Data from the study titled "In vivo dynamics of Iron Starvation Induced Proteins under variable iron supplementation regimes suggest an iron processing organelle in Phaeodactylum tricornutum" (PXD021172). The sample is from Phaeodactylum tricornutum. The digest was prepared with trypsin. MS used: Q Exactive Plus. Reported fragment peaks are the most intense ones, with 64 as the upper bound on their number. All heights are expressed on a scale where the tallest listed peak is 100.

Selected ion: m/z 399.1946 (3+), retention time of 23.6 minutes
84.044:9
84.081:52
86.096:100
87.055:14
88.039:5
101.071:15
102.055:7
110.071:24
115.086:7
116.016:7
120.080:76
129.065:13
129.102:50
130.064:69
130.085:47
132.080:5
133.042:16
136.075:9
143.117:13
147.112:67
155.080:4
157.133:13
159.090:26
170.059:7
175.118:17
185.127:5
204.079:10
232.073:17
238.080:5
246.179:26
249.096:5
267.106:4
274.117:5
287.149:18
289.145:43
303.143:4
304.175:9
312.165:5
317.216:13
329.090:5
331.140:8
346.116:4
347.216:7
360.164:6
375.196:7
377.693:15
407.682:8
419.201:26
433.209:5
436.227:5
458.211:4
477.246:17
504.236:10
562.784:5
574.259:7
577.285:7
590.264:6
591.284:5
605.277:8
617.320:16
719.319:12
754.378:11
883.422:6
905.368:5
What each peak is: 147.112 -> y1+, 246.179 -> y2+, 317.216 -> y3+, 477.246 -> y4+, 591.284 -> y5+, 304.175 -> b2+, 419.201 -> b3+, 605.277 -> b4+, 303.143 -> b4++, 719.319 -> b5+, 360.164 -> b5++, 129.102 -> y1-H2O+, 130.085 -> y1-NH3+, 574.259 -> y5-NH3+, 287.149 -> b2-NH3+, 577.285 -> a4+, 331.140 -> internal C[Carbamidomethyl]AV, 346.116 -> internal NC[Carbamidomethyl]A, 458.211 -> internal RDW, 84.081 -> imm K-NH3, 87.055 -> imm N, 88.039 -> imm D, 120.080 -> imm F, 133.042 -> imm C(cam), 159.090 -> imm W
Possible sequences:
1) FRDWNC[Carbamidomethyl]AVK: 99%
Calculated monoisotopic mass: 1194.5604 Da; Error: +1.3 ppm; Matched intensity: 50%; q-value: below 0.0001; Protein: Methionine synthase (METH, B7GBG7); Precursor neutral mass: 1194.562 Da; Order not fixed by the main ion series: F1-R2